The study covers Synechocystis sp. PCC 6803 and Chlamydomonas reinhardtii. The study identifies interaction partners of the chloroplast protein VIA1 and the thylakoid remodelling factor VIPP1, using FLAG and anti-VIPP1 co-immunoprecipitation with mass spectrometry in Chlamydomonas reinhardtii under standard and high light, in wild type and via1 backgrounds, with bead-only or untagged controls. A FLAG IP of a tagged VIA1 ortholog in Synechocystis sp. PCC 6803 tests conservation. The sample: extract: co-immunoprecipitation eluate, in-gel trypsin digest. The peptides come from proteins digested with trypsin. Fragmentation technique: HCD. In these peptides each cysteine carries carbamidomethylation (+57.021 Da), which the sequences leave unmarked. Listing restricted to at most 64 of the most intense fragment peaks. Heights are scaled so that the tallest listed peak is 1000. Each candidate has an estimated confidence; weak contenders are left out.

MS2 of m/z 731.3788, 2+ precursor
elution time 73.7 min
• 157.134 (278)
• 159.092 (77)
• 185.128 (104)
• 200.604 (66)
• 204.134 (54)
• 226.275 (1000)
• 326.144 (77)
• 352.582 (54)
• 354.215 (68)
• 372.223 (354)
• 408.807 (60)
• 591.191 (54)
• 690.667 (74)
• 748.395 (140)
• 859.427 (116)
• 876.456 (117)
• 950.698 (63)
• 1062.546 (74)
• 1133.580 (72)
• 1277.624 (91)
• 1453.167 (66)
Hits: {"AIGSAWQFTQPAGK": "firm"}
Modifications: none; Mass error: +1.3 ppm; Backbone bonds with an ion: 6 of 13; Protein's organism: Chlamydomonas reinhardtii; Measured neutral mass: 1460.743 Da
Peak annotations: 157.134 -> a2; 159.092 -> immonium W; 185.128 -> b2; 204.134 -> y2; 354.215 -> y4-H2O; 372.223 -> y4; 748.395 -> y7; 859.427 -> y8-NH3; 876.456 -> y8; 1133.580 -> y10; 1277.624 -> y12